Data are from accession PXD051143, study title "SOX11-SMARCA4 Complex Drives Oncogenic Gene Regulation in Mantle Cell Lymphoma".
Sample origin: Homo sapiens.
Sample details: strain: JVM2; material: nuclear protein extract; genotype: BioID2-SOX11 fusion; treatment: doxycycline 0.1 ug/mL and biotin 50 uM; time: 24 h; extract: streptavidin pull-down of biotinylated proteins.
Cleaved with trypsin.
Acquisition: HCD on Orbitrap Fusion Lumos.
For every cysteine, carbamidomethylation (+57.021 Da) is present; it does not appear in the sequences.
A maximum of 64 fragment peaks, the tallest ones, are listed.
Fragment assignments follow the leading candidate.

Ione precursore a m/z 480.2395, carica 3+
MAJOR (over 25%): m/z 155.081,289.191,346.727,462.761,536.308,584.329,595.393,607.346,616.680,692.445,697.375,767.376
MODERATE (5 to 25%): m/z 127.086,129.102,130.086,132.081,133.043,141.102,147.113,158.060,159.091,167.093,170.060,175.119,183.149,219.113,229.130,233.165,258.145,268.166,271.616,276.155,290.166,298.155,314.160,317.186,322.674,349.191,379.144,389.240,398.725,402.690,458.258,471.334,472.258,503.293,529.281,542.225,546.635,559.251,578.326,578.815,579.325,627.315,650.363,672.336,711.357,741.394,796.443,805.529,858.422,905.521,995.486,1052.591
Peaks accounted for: 147.113 y1+, 276.155 y2+, 389.240 y3+, 536.308 y4+, 607.346 y5+, 767.376 y6+, 995.486 y8+, 559.251 b4+, 672.336 b5+, 129.102 y1-H2O+, 130.086 y1-NH3+, 258.145 y2-H2O+, 298.155 b2-NH3+, 542.225 b4-NH3+, 271.616 b4-NH3++, 379.144 internal CAF, 133.043 C(cam) immonium, 159.091 W immonium
Proposed peptides: {"WKEDICAFIEK": "almost certain"}
Modifications: only the fixed ones; Formula: C66H99N15O19S; Calculated mass: 1437.6962 Da; Mass error: +0.3 ppm; Share of listed intensity explained: 28%; Cleavages seen: 8 of 10; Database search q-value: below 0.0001; From protein: Cysteine-rich protein 2-binding protein (KAT14, Q9H8E8); Residues: 148-158; Observed mass: 1437.697 Da; Order not fixed by the main ion series: W1-E3